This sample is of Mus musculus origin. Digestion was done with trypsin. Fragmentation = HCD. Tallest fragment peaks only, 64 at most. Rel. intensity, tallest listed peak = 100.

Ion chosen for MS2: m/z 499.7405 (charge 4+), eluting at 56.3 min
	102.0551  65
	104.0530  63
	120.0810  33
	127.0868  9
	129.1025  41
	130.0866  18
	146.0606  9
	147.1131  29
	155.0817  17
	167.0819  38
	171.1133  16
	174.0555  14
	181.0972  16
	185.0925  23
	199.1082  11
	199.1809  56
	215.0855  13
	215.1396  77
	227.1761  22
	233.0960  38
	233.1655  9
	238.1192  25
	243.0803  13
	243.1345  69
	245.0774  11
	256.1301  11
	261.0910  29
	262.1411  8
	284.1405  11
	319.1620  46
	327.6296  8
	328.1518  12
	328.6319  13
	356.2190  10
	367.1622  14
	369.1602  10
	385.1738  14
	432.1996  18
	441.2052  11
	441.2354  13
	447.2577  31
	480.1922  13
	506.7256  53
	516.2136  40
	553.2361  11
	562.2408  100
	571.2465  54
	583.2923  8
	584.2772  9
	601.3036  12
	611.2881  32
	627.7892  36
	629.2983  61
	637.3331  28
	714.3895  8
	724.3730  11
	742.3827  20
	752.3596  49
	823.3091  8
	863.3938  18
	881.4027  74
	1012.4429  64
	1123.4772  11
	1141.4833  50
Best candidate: MGPTELLIEMEDW[Trp->Kynurenin]KGDK - probable
Molecular formula: C86H138N20O30S2; Matched intensity: 87%; Cleavages seen: 12 of 16; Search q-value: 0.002; Source protein: Fibrinogen beta chain (Fgb, Q8K0E8); Residues: 325-341; Organism: Mus musculus; Measured neutral mass: 1994.933 Da
Labelled peaks: y1 (147.1131) | y2 (262.1411) | y3 (319.1620) | y4 (447.2577) | y5 (637.3331) | y6 (752.3596) | y7 (881.4027) | y7^2 (441.2052) | y8 (1012.4429) | y8^2 (506.7256) | y9 (1141.4833) | y9^2 (571.2465) | y10^2 (627.7892) | b5 (516.2136) | b6 (629.2983) | b7 (742.3827) | y1-18 (129.1025) | y1-17 (130.0866) | y7-18 (863.3938) | y7-18^2 (432.1996) | y9-18 (1123.4772) | y9-18^2 (562.2408) | b4-18 (369.1602) | b6-18 (611.2881) | b7-18 (724.3730) | a6 (601.3036) | a7 (714.3895) | int GP-28 (127.0868) | int GP (155.0817) | int PT-28 (171.1133) | int PT-18 (181.0972) | int PT (199.1082) | int LL-28 (199.1809) | int EL-28 (215.1396) | int LL (227.1761) | int EM-28 (233.0960) | int GPT-18 (238.1192) | int EM-18 (243.0803) | int EL (243.1345) | int ED (245.0774) | int GPT (256.1301) | int EM (261.0910) | int PTE (328.1518) | int ELL (356.2190) | int GPTE (385.1738) | int PTEL (441.2354) | imm E (102.0551) | imm M (104.0530)